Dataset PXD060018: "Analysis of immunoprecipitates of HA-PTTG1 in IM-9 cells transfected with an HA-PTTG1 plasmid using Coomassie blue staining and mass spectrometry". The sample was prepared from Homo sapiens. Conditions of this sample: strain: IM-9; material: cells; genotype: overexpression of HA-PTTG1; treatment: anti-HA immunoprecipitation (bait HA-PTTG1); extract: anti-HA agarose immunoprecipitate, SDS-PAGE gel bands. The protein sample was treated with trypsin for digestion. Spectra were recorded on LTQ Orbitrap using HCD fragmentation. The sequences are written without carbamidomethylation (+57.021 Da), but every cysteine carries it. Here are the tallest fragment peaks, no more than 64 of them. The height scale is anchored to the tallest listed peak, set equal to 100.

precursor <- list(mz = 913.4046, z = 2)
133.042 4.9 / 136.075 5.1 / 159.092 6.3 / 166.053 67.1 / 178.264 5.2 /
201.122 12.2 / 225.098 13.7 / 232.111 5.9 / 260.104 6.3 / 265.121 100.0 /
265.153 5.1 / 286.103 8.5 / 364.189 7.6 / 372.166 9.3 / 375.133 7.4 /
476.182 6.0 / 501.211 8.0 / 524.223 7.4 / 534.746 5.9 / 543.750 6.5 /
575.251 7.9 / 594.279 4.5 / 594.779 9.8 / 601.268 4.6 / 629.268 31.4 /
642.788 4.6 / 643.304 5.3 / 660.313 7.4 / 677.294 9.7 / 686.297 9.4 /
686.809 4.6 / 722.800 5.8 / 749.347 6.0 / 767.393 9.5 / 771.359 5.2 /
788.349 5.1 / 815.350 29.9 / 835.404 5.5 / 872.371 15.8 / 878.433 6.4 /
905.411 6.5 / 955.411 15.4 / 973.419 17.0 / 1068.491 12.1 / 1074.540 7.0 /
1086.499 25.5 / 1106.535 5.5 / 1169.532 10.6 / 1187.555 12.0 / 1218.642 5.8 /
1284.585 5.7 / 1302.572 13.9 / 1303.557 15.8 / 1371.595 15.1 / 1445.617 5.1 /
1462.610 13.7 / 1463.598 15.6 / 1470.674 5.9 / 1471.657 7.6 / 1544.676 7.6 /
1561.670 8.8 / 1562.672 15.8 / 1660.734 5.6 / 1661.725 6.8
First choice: SHFEQWGTLTDCVVM(ox) (confidence 90%)
Molecular formula: C79H116N20O26S2 | Observed mass: 1824.795 Da | Peptide ends: one end was not made by the enzyme | Stretches of unproven order: S1-H2
Peak annotations: 133.04 (immonium C(cam)), 159.09 (immonium W), 166.05 (y1), 201.12 (y2-CH4SO), 225.10 (b2), 232.11 (int CV-CO), 260.10 (int CV), 265.12 (y2), 364.19 (y3), 372.17 (b3), 375.13 (int DCV), 476.18 (int TDCV), 501.21 (b4), 524.22 (y4), 534.75 (b9-H2O++), 543.75 (b9++), 575.25 (y5-CH4SO), 594.28 (b10++), 629.27 (b5), 642.79 (b11-H2O++), 722.80 (b12-H2O++), 815.35 (b6), 872.37 (b7), 955.41 (b8-H2O), 973.42 (b8), 1068.49 (b9-H2O), 1086.50 (b9), 1169.53 (b10-H2O), 1187.56 (b10), 1302.57 (b11), 1462.61 (b12), 1561.67 (b13), 1562.67 (b13 isotope), 1660.73 (b14), 1661.73 (b14 isotope)